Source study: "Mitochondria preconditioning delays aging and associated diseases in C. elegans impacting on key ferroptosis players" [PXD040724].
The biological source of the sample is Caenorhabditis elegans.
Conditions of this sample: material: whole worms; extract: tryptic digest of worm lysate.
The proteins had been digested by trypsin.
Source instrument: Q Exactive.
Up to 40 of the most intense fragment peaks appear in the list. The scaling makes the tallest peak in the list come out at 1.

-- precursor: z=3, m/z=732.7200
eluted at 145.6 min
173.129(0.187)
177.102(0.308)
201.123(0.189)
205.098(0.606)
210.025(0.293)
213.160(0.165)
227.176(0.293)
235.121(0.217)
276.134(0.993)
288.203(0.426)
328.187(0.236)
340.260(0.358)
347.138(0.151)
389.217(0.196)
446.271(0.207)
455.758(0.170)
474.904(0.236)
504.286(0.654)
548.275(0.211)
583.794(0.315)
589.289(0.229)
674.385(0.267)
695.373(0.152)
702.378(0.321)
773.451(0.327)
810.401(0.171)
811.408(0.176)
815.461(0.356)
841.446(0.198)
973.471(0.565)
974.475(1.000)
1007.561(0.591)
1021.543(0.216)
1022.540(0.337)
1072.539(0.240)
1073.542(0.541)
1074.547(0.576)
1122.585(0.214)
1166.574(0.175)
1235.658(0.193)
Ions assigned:
- y(4), 446.271
- y(6) +LD, 674.385
- y(7) +V, 773.451
- y(8)++ +H, 455.758
- y(9) +P, 1007.561
- y(9)++, 504.286
- y(10) +D, 1122.585
- y(11) +I, 1235.658
Peptide call: LGLTMSQMVIDPHVLDATVR
Reliability: 90%
Runners-up: none found
Chemical formula: C95H162N26O29S2 | Monoisotopic mass: 2195.1442 Da | Matched intensity: 20% | Cleavages seen: 7 of 19 | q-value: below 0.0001 | Protein: Probable glutamine--tRNA ligase (qars-1, O62431) | Position in protein: 545-564 | Taxon: Caenorhabditis elegans | Observed mass: 2195.138 Da | Order not shown by the fragments: L1-V9, L15-D16, A17-R20